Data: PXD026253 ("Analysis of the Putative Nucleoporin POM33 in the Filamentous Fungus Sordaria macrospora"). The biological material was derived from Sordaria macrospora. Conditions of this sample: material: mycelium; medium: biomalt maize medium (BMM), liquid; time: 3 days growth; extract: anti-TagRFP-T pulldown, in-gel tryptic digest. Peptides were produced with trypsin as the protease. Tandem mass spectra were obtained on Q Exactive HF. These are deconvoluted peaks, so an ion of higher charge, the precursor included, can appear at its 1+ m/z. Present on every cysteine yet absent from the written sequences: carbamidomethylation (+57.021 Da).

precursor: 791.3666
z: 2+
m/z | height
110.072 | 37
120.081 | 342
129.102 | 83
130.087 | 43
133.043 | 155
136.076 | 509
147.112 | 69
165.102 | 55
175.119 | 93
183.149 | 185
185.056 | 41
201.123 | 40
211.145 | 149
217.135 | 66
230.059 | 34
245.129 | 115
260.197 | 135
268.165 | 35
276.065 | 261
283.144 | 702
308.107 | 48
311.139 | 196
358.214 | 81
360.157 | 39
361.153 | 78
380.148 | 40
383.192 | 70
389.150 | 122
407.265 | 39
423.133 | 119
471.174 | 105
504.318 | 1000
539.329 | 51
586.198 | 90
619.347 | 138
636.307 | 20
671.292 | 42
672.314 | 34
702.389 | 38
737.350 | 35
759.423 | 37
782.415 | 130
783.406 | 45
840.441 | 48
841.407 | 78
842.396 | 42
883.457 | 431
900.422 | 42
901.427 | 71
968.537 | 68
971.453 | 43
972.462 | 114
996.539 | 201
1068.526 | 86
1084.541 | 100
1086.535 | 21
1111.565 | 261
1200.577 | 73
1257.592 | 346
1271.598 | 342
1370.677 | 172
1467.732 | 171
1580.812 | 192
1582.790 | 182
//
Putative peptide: YFCDITYDPFLK
Est. probability: 0.99
Chemical formula: C76H104N14O21S; Bonds covered: 10 of 11; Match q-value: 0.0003; From protein: Uncharacterized protein (SMACR_02037, A0A8S8ZXK6); Observed mass: 1580.719 Da
Annotated peaks: 120.081 (Imm-F); 129.102 (y1-H2O); 130.087 (y1-NH3); 133.043 (Imm-C(cam)); 136.076 (Imm-Y); 147.112 (y1); 217.135 (PF-CO internal); 245.129 (PF internal); 260.197 (y2); 276.065 (CD internal); 283.144 (a2); 308.107 (FC internal); 311.139 (b2); 358.214 (PFL internal); 360.157 (DPF internal); 380.148 (TYD internal); 383.192 (y6-NH3^2); 389.150 (CDI internal); 407.265 (y3); 423.133 (FCD internal); 471.174 (b3); 504.318 (y4); 586.198 (b4); 619.347 (y5); 636.307 (y10^2); 782.415 (y6); 883.457 (y7); 996.539 (y8); 1111.565 (y9); 1271.598 (y10)